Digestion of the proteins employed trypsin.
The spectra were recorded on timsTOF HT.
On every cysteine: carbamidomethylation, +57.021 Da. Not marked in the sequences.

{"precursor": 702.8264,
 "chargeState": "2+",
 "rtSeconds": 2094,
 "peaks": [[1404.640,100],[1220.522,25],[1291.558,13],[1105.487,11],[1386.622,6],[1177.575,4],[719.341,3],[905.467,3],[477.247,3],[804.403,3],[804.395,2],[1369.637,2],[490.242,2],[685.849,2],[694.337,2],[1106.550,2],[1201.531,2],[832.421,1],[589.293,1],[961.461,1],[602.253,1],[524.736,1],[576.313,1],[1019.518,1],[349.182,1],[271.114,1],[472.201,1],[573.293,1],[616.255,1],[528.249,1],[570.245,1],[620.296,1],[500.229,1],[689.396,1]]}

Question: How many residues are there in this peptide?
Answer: A total of 12 residues.

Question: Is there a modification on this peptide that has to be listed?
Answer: Yes, record deamidation on N3.

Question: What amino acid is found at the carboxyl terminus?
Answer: R = arginine.

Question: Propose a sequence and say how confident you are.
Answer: LAN[Deamidated]GDEGKEWER - almost certain, 99%

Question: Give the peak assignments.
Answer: 472.201 [b5+], 490.242 [y3+], 524.736 [y8++], 602.253 [y4-NH3+], 804.403 [y6+], 1105.487 [y9+], 1220.522 [y10+], 1291.558 [y11+], 1404.640 [prec+]